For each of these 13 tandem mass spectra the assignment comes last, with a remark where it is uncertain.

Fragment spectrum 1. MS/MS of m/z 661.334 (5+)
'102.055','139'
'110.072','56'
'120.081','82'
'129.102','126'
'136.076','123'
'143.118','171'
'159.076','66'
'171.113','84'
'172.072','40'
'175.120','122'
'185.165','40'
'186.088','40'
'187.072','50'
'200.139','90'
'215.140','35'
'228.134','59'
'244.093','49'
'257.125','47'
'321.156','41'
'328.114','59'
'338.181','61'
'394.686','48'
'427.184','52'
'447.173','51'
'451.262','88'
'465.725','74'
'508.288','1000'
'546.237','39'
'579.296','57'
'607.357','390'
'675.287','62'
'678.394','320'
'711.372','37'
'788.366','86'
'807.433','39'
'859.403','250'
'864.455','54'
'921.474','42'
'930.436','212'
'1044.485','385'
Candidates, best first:
1. DGHHVELAANIGTPDDVKGVLENGGEAVGLYR | 99%
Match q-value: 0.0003
Peak annotations: {"508.288": "y4", "607.357": "y5", "1044.485": "b10", "678.394": "y6", "859.403": "b8", "930.436": "b9", "143.118": "int. IG-CO", "102.055": "immonium E", "136.076": "immonium Y", "175.120": "y1", "200.139": "int. NI-CO", "451.262": "y3", "788.366": "b7", "171.113": "int. IG", "465.725": "b9++", "159.076": "int. GT", "675.287": "b6", "338.181": "y2", "328.114": "int. PDD", "228.134": "int. NI", "579.296": "b11++", "110.072": "immonium H", "864.455": "y8", "427.184": "int. PDDV", "447.173": "b4", "187.072": "int. GE", "244.093": "int. EN", "394.686": "b7++", "257.125": "int. AAN", "921.474": "y9", "321.156": "y2-NH3", "186.088": "int. AN", "172.072": "int. NG", "546.237": "b5", "807.433": "y7"}

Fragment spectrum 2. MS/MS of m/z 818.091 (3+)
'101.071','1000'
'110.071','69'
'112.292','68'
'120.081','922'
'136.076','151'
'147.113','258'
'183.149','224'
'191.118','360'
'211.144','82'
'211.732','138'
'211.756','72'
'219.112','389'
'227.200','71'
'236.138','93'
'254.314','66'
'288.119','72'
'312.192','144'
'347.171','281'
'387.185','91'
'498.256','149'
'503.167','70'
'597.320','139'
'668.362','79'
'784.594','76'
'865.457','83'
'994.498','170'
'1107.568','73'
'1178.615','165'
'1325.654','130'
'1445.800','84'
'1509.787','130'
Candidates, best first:
1. FAQPITDAVALM(ox)AIEYAAHYIK | 90%
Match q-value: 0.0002
Peak annotations: {"101.071": "immonium Q", "120.081": "immonium F", "219.112": "b2", "191.118": "a2", "347.171": "b3", "147.113": "y1", "183.149": "int. PI-CO", "994.498": "y8", "1178.615": "y10", "136.076": "immonium Y", "498.256": "int. PITDA", "312.192": "int. PIT", "597.320": "int. PITDAV", "1509.787": "y13", "1325.654": "y11", "387.185": "int. TDAV", "865.457": "y7", "211.144": "int. PI", "288.119": "int. TDA", "110.071": "immonium H"}

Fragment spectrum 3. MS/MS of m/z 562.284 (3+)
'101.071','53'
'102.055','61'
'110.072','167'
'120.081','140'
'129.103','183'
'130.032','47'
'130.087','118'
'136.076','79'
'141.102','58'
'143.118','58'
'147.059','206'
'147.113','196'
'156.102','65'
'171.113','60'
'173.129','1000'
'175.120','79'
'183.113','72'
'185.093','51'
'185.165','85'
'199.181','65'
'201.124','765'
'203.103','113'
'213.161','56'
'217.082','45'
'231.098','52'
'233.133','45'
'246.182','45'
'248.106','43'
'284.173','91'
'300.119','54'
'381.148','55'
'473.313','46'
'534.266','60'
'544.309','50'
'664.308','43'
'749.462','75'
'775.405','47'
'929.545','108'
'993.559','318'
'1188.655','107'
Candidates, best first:
1. SLDTTC[+71.0371]PM[+15.9949]GPVLVHK | 90%
Peak annotations: {"173.129": "a2", "201.124": "b2", "993.559": "y9", "147.113": "y1", "129.103": "y1-H2O", "110.072": "immonium H", "130.087": "y1-NH3", "203.103": "int. TT", "284.173": "y2", "185.165": "int. VL-CO", "749.462": "y7", "183.113": "b2-H2O", "213.161": "int. VL", "185.093": "int. TT-H2O", "217.082": "int. DT"}

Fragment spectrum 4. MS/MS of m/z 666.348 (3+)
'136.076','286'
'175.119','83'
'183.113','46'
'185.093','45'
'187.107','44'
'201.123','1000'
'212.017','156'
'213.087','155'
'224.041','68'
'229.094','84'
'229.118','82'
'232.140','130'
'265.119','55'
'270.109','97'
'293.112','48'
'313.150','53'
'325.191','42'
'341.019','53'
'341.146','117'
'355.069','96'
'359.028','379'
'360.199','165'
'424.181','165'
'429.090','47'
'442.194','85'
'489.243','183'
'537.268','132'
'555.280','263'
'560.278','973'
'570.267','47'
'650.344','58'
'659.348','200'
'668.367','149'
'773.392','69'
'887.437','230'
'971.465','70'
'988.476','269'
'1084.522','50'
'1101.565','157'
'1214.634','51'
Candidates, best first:
1. DLPDGATIILTNNVAEQGR | 99%
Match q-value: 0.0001
Peak annotations: {"201.123": "a2", "560.278": "y5", "988.476": "y9", "555.280": "int. PDGATI", "887.437": "y8", "659.348": "y6", "489.243": "y4", "360.199": "y3", "1101.565": "y10", "213.087": "int. PD", "232.140": "y2", "341.146": "int. PDGA", "270.109": "int. PDG", "442.194": "int. PDGAT", "229.094": "int. NN", "175.119": "y1", "229.118": "b2", "971.465": "y9-NH3", "773.392": "y7", "1214.634": "y11", "1084.522": "y10-NH3", "185.093": "int. PD-CO"}

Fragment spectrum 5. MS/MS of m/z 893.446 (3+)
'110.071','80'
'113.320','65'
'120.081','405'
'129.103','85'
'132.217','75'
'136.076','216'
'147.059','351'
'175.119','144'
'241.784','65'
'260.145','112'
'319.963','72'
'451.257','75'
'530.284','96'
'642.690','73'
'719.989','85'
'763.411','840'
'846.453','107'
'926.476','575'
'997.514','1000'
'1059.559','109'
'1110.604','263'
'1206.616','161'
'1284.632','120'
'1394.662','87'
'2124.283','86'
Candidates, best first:
1. IQHPVAAENVFGMC[+71.0371]IAYPNTYIR | 90%
Peak annotations: {"997.514": "y8", "763.411": "y6", "926.476": "y7", "120.081": "immonium F", "1110.604": "y9", "136.076": "immonium Y", "1206.616": "b11", "175.119": "y1", "1284.632": "y10", "1059.559": "b10", "846.453": "b8", "530.284": "b10++", "110.071": "immonium H"}

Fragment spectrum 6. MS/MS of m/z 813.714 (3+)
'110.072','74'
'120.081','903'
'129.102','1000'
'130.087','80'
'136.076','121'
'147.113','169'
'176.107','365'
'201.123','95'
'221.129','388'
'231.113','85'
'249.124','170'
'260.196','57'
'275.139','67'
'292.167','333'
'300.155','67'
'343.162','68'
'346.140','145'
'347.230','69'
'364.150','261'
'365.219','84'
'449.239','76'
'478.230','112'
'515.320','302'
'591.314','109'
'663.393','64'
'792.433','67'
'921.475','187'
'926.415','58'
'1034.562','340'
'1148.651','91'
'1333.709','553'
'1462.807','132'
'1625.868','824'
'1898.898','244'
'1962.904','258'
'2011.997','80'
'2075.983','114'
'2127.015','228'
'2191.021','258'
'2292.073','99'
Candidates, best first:
1. FTDISSYRDVESLNM(ox)YHAFK | 90%
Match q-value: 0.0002
Peak annotations: {"129.102": "y1-H2O", "120.081": "immonium F", "221.129": "a2", "364.150": "b3", "1962.904": "y16", "2191.021": "y18", "1898.898": "y16-CH4SO", "2127.015": "y18-CH4SO", "249.124": "b2", "147.113": "y1", "346.140": "b3-H2O", "136.076": "immonium Y", "2075.983": "y17", "2292.073": "y19", "231.113": "b2-H2O", "365.219": "y3", "2011.997": "y17-CH4SO", "130.087": "y1-NH3", "110.072": "immonium H", "926.415": "y7"}

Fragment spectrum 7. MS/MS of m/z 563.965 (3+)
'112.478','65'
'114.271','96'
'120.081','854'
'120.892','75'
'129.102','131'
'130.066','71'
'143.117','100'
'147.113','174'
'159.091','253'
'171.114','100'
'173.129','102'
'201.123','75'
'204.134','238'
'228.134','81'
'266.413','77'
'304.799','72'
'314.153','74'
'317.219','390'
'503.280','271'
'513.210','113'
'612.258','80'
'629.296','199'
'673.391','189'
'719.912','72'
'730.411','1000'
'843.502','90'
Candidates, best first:
1. NDQTAVFALGGLGEIGK | 99%
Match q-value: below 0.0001
Peak annotations: {"730.411": "y8", "120.081": "immonium F", "317.219": "y3", "503.280": "y5", "204.134": "y2", "629.296": "b6", "673.391": "y7", "147.113": "y1", "129.102": "y1-H2O", "171.114": "int. AV", "143.117": "int. AV-CO", "843.502": "y9", "228.134": "int. LGG", "612.258": "b6-NH3"}

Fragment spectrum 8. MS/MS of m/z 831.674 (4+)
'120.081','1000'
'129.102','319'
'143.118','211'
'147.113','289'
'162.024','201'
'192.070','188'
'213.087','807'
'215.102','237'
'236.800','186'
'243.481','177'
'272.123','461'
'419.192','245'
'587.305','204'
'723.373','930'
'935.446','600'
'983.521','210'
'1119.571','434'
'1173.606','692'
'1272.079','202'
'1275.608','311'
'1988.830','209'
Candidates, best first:
1. TAAHTIQPDIAFGVDVGIAGDTPGISEKEAQSK | 60%
Peak annotations: {"120.081": "immonium F", "723.373": "b7", "213.087": "int. PD", "1173.606": "y11", "935.446": "b9", "272.123": "int. GVD", "1119.571": "b11", "129.102": "y1-H2O", "147.113": "y1", "419.192": "int. FGVD", "215.102": "int. VD", "587.305": "y11++"}

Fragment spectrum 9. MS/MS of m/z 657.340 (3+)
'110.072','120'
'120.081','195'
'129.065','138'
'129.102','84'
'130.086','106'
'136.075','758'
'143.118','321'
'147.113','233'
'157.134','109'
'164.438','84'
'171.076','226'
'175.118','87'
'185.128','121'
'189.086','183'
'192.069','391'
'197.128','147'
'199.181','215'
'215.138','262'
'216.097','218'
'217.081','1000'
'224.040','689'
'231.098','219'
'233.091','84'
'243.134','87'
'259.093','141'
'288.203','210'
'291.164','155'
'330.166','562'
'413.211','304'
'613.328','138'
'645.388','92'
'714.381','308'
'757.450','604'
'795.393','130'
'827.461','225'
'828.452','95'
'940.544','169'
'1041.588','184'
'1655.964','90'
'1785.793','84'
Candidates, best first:
1. TDLIGGDQETLLTSIHEK | 99%
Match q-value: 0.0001
Peak annotations: {"217.081": "b2", "330.166": "b3", "714.381": "y6", "413.211": "y3", "147.113": "y1", "827.461": "y7", "1041.588": "y9", "189.086": "a2", "940.544": "y8", "613.328": "y5", "110.072": "immonium H", "130.086": "y1-NH3", "129.102": "y1-H2O"}

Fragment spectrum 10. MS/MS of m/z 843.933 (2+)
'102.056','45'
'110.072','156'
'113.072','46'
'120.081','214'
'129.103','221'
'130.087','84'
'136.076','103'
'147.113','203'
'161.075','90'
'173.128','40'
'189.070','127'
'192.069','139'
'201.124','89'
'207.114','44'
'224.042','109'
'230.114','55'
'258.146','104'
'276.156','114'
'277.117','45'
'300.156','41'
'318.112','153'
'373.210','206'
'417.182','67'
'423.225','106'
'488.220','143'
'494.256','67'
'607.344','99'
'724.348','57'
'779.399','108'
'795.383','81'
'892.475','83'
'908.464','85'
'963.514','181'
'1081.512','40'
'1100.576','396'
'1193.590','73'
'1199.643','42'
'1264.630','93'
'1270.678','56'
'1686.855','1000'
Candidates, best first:
1. GMEVAVHAIGDLAFEK | 99%
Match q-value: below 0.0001
Peak annotations: {"1686.855": "prec", "1100.576": "y10", "129.103": "y1-H2O", "120.081": "immonium F", "147.113": "y1", "963.514": "y9", "110.072": "immonium H", "318.112": "b3", "488.220": "b5", "189.070": "b2", "276.156": "y2", "779.399": "y7", "423.225": "y3", "258.146": "y2-H2O", "607.344": "y5", "1264.630": "b13", "161.075": "a2", "908.464": "b9", "130.087": "y1-NH3", "892.475": "y8", "795.383": "b8", "1193.590": "b12", "417.182": "b4", "494.256": "y4", "724.348": "b7", "1270.678": "y12", "102.056": "immonium E", "277.117": "int. FE", "1199.643": "y11", "300.156": "int. EVA"}

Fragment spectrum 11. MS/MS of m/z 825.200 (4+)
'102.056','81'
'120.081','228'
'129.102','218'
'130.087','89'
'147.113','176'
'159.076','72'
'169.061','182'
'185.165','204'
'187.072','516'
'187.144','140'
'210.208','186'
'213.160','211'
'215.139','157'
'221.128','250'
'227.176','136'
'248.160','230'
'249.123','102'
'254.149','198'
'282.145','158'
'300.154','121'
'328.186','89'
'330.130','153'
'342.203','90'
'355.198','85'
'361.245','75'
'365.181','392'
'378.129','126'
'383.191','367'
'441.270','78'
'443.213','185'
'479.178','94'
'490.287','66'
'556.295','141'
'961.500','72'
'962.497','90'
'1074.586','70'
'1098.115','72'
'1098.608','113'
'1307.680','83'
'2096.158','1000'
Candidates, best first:
1. EGLTFDDVLLVPAKSEVLPRDVDLSVELTK | 90%
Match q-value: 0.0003
Peak annotations: {"2096.158": "y19", "187.072": "b2", "383.191": "b4-H2O", "221.128": "int. TF-CO", "248.160": "y2", "120.081": "immonium F", "129.102": "y1-H2O", "213.160": "int. VL", "185.165": "int. VL-CO", "443.213": "int. DDVL", "169.061": "b2-H2O", "147.113": "y1", "282.145": "b3-H2O", "215.139": "int. LT", "330.130": "int. DDV", "187.144": "int. LT-CO", "227.176": "int. LL", "378.129": "int. FDD", "300.154": "b3", "1098.608": "y20++ M+1", "249.123": "int. TF", "479.178": "int. TFDD", "342.203": "int. EVL", "328.186": "int. DVL", "130.087": "y1-NH3", "102.056": "a1", "441.270": "int. DVLL", "361.245": "y3", "1098.115": "y20++", "159.076": "a2", "490.287": "y4"}

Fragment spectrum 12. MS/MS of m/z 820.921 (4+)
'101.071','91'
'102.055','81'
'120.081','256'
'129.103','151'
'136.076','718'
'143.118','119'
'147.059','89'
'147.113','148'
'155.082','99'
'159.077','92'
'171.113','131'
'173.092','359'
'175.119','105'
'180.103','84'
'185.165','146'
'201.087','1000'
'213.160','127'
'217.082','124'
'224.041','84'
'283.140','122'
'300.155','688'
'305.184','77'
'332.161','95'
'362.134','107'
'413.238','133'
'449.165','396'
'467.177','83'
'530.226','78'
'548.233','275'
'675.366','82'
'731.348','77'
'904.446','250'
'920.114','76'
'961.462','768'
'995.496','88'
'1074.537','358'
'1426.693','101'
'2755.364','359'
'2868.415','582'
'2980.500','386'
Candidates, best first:
1. AEVLLTNDEAREGLQNMTLRPYESIVYR | 60%
Peak annotations: {"201.087": "b2", "136.076": "immonium Y", "300.155": "b3", "2868.415": "y24", "173.092": "a2", "2755.364": "y23", "185.165": "int. VL-CO", "413.238": "b4", "171.113": "int. GL", "213.160": "int. VL", "217.082": "int. ES", "143.118": "int. GL-CO", "175.119": "y1", "101.071": "immonium Q", "102.055": "immonium E"}

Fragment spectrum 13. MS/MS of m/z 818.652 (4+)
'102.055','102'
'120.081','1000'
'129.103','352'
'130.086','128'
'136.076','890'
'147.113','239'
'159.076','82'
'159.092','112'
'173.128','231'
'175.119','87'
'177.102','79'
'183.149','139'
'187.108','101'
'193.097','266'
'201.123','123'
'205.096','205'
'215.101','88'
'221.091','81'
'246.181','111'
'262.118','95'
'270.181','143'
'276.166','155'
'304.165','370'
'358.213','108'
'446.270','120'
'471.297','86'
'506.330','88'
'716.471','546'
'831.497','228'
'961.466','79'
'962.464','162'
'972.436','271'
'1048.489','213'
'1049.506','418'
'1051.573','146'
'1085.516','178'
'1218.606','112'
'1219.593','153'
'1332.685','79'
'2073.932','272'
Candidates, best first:
1. TVEGHVEGYIAEEPRGEYGFGYDPIFIVK | 90%
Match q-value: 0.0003
Peak annotations: {"120.081": "immonium F", "136.076": "immonium Y", "716.471": "y6", "1049.506": "y18-H2O++", "129.103": "y1-H2O", "2073.932": "b19", "972.436": "b9", "193.097": "int. GY-CO", "147.113": "y1", "173.128": "a2", "831.497": "y7", "205.096": "int. GF", "1085.516": "b10", "962.464": "y25+++", "1051.573": "y9", "130.086": "y1-NH3", "201.123": "b2", "246.181": "y2", "358.213": "int. PIF", "102.055": "immonium E", "262.118": "int. GFG", "506.330": "y4", "471.297": "int. PIFI", "221.091": "int. GY", "177.102": "int. GF-CO"}

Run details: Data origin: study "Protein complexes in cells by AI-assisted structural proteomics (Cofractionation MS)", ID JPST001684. The material is from Bacillus subtilis subsp. subtilis str. 168. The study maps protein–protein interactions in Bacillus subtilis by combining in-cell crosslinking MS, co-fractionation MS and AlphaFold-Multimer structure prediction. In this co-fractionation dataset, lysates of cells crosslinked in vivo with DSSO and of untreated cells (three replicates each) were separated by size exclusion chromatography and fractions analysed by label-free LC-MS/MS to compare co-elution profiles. The protease here was trypsin. Spectra were acquired on Q Exactive.